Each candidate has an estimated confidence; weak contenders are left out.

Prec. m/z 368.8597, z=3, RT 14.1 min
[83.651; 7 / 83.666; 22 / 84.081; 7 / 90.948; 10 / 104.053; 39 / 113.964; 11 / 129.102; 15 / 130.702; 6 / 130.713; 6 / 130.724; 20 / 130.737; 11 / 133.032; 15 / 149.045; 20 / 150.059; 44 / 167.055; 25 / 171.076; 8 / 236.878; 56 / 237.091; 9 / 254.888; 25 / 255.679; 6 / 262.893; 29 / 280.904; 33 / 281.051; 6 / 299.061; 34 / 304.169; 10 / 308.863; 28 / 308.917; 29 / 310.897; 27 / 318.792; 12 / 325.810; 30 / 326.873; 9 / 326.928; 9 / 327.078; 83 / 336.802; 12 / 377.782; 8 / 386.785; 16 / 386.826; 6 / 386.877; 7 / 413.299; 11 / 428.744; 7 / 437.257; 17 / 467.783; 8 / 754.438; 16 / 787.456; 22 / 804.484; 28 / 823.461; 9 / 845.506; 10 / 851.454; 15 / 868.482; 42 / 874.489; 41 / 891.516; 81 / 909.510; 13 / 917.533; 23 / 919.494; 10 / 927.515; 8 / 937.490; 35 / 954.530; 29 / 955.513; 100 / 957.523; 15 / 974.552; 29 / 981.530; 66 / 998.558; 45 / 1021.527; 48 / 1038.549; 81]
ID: RKKPPM(ox)NSM
Certainty: 0.98
Close rivals: -
PTMs: oxidation on M6
Share of listed intensity explained: 26%
Bond coverage: 5 of 8
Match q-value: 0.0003
Source protein: RNA-binding protein EWS (EWSR1, Q01844)
Location: 446-454
Interpreted peaks:
[83.651; 7 none / 83.666; 22 none / 84.081; 7 K-NH3 immonium / 90.948; 10 none / 104.053; 39 M immonium / 113.964; 11 none / 129.102; 15 none / 130.702; 6 none / 130.713; 6 none / 130.724; 20 none / 130.737; 11 none / 133.032; 15 none / 149.045; 20 none / 150.059; 44 y1 / 167.055; 25 none / 171.076; 8 none / 236.878; 56 none / 237.091; 9 y2 / 254.888; 25 none / 255.679; 6 b4^2 / 262.893; 29 none / 280.904; 33 none / 281.051; 6 none / 299.061; 34 none / 304.169; 10 none / 308.863; 28 none / 308.917; 29 none / 310.897; 27 none / 318.792; 12 none / 325.810; 30 none / 326.873; 9 none / 326.928; 9 none / 327.078; 83 none / 336.802; 12 none / 377.782; 8 none / 386.785; 16 none / 386.826; 6 none / 386.877; 7 none / 413.299; 11 b3 / 428.744; 7 none / 437.257; 17 none / 467.783; 8 none / 754.438; 16 b6 / 787.456; 22 none / 804.484; 28 b7-CH4SO / 823.461; 9 none / 845.506; 10 none / 851.454; 15 b7-NH3 / 868.482; 42 b7 / 874.489; 41 none / 891.516; 81 b8-CH4SO / 909.510; 13 none / 917.533; 23 none / 919.494; 10 none / 927.515; 8 a8 / 937.490; 35 none / 954.530; 29 none / 955.513; 100 b8 / 957.523; 15 none / 974.552; 29 none / 981.530; 66 none / 998.558; 45 none / 1021.527; 48 none / 1038.549; 81 none]

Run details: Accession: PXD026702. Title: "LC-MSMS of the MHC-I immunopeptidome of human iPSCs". Species sampled: Homo sapiens. Undigested sample; no protease applied. The instrument used was Q Exactive HF.